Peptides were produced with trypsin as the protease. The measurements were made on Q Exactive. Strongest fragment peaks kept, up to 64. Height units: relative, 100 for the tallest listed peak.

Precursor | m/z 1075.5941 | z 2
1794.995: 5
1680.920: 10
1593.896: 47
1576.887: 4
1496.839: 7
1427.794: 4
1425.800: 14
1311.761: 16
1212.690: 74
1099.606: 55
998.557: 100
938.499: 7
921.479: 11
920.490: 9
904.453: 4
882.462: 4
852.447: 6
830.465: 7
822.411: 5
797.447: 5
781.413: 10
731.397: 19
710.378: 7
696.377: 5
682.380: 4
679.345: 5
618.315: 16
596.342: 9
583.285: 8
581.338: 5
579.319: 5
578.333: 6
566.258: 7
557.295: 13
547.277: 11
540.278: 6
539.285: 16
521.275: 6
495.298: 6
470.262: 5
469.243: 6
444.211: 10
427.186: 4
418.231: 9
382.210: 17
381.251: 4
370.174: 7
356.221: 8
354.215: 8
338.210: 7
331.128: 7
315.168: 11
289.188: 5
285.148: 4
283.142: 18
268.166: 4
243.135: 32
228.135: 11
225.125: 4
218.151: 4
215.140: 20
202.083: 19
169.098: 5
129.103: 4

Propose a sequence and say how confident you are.
  ELINSPANVLTPAVLAEEAAK, 99%

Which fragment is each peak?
{"y1-H2O": 129.103, "int. PA": 169.098, "int. NS": 202.083, "a2": 215.140, "y2": 218.151, "b2-H2O": 225.125, "int. IN": 228.135, "b2": 243.135, "int. PAV": 268.166, "int. PAN": 283.142, "y3": 289.188, "int. INS": 315.168, "b3-H2O": 338.210, "b3": 356.221, "int. NSPA": 370.174, "int. PAVL": 381.251, "int. PANV": 382.210, "y4": 418.231, "b4": 470.262, "int. PANVL": 495.298, "b5-H2O": 539.285, "y5": 547.277, "b5": 557.295, "int. PANVLT": 596.342, "y6": 618.315, "y7": 731.397, "y16^2+": 797.447, "b8-NH3": 822.411, "y8": 830.465, "b9-H2O": 920.490, "b9-NH3": 921.479, "b9": 938.499, "y10": 998.557, "y11": 1099.606, "y12": 1212.690, "y13": 1311.761, "y14": 1425.800, "y15": 1496.839, "y16": 1593.896, "y17": 1680.920}

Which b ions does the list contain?
b2, b3, b4, b5 and b9.